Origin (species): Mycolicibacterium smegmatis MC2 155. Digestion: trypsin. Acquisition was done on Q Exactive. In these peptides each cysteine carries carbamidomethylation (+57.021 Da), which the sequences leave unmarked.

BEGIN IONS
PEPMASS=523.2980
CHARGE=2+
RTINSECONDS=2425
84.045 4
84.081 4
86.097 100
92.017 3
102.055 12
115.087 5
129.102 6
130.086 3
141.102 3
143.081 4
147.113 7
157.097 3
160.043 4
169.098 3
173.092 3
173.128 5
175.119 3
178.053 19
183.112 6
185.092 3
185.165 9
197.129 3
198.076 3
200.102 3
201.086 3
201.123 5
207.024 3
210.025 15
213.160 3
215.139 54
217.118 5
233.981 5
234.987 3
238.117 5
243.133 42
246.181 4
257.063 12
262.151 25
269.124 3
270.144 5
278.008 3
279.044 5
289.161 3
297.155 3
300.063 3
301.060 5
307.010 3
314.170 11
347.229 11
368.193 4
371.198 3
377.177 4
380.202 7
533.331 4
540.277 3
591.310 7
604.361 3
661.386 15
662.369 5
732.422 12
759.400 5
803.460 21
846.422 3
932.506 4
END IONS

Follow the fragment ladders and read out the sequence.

The precursor at m/z 523.2980, charge 2+, has a neutral mass of 1044.581 Da.

Stepping through the y ions from the C-terminus, beginning from water plus a proton (19.018):
y1 147.113: +128.095 = K
y2 246.181: +99.068 = V
y3 347.229: +101.048 = T
y5 533.331: +186.102 = possibly S + V
y6 604.361: +71.030 = A
y7 661.386: +57.025 = G
y8 732.422: +71.036 = A
y9 803.460: +71.038 = A
y10 932.506: +129.046 = E
From the last y ion to the whole peptide (MH+): 113.08 = L/I

b series, N-terminal end first, starting from the mass of a proton (1.007):
b2 243.133: +242.126 = possibly E + L/I, or K + N
b3 314.170: +71.037 = A

Result: LEAAGA<186.102>TVK, incomplete where a mass is shown. Each L may be isoleucine.

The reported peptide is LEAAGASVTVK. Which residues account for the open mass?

186.102 = SV (calculated 186.100)
Calculated mass 1044.582 Da; observed 1044.581 Da.

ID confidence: 99%
Peaks accounted for: 84.045 is imm(E-H2O); 84.081 is imm(K-NH3); 86.097 is imm(L/I); 102.055 is imm(E); 115.087 is internal-AA-CO; 129.102 is y(1)-H2O; 130.086 is y(1)-NH3; 143.081 is internal-AA; 147.113 is y(1); 173.092 is internal-EA-CO; 173.128 is internal-VT-CO; 183.112 is internal-VT-H2O; 200.102 is internal-AAG; 201.086 is internal-EA; 201.123 is internal-VT; 215.139 is a(2); 243.133 is b(2); 246.181 is y(2); 314.170 is b(3); 347.229 is y(3); 533.331 is y(5); 604.361 is y(6); 661.386 is y(7); 732.422 is y(8); 803.460 is y(9); 932.506 is y(10)